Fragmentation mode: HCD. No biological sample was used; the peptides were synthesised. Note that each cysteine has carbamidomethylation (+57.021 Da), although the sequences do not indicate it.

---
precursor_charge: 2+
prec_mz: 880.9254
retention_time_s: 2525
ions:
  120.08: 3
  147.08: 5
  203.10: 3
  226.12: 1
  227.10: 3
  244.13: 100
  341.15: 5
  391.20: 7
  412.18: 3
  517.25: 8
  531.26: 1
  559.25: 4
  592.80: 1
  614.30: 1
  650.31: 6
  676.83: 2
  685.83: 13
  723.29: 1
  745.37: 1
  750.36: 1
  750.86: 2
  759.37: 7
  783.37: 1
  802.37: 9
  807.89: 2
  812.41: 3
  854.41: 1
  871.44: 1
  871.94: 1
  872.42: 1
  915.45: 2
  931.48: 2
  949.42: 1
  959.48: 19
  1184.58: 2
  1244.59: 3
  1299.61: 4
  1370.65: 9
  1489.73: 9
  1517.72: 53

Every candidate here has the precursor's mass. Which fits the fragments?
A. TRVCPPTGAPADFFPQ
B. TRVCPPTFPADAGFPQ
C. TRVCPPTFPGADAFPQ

Select C (TRVCPPTFPGADAFPQ). Matched ions (b and y): 13 for A, 15 for B and 18 for C.

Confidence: confident
Assigned peaks: imm F at 120.08, y1+ at 147.08, y2-H2O+ at 226.12, y2-NH3+ at 227.10, y2+ at 244.13, internal PGAD at 341.15, y3+ at 391.20, internal PGADA at 412.18, b4+ at 517.25, y5-H2O+ at 559.25, b11++ at 592.80, b5+ at 614.30, b12++ at 650.31, b13-H2O++ at 676.83, b13++ at 685.83, b14-H2O++ at 750.36, b14-H2O++ iso1 at 750.86, b14++ at 759.37, y8+ at 802.37, b15++ at 807.89, b7+ at 812.41, p-NH3++ at 872.42, a8+ at 931.48, b8+ at 959.48, b11+ at 1184.58, y12+ at 1244.59, b12+ at 1299.61, b13+ at 1370.65, a14+ at 1489.73, b14+ at 1517.72